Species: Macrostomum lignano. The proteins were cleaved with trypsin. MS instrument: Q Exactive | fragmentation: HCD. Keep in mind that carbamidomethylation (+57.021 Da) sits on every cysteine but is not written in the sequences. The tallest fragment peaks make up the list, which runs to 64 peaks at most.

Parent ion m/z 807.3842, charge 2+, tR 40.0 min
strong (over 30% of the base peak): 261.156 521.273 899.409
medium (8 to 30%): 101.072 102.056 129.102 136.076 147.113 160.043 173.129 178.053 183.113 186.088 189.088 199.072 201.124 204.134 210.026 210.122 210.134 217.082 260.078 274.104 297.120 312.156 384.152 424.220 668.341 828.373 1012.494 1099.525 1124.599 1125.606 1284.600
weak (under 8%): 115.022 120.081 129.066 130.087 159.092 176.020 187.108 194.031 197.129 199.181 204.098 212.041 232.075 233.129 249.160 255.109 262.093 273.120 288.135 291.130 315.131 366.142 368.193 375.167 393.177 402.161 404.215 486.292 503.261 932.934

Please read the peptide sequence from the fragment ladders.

The precursor's neutral mass is 1612.754 Da, given m/z 807.3842 and charge 2+.

y ions: C-terminus first, starting mass water plus a proton (19.018):
y1 147.113: +128.095 = K
y2 204.134: +57.021 = G
y3 261.156: +57.022 = G
y4 424.220: +163.064 = Y
y5 521.273: +97.053 = P
y6 668.341: +147.068 = F
y7 828.373: +160.032 = C(+57.02)
y8 899.409: +71.036 = A
y9 1012.494: +113.085 = L/I
y10 1099.525: +87.031 = S
y12 1284.600: +185.075 = a gap, perhaps A + N, or G + Q
The gap from the last y ion to the whole peptide (MH+) is 329.16, which corresponds to an unread stretch

Sequence with mass gaps: {329.16}{185.075}SLACFPYGGK. L stands for leucine or isoleucine, which have the same mass.

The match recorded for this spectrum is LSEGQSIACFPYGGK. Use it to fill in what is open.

- LSE: calculated 329.159, observed 329.16
- GQ: calculated 185.080, observed 185.075
Peptide mass: 1612.756 Da (calculated).

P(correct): 99%
Assignments:
imm Q: 101.072
imm E: 102.056
imm F: 120.081
y1-H2O: 129.102
y1-NH3: 130.087
imm Y: 136.076
y1: 147.113
a2: 173.129
b2-H2O: 183.113
internal-GQ: 186.088
y2-NH3: 187.108
internal-SE-CO: 189.088
internal-SE-H2O: 199.072
b2: 201.124
y2: 204.134
internal-SE: 217.082
internal-AC: 232.075
internal-GQS-H2O: 255.109
y3: 261.156
internal-GQS: 273.120
internal-SEG: 274.104
internal-EGQ-H2O: 297.120
b3-H2O: 312.156
internal-EGQ: 315.131
internal-PYGG: 375.167
internal-SEGQ: 402.161
y4: 424.220
y5: 521.273
y6: 668.341
y7: 828.373
y8: 899.409
y9: 1012.494
y10: 1099.525
y12: 1284.600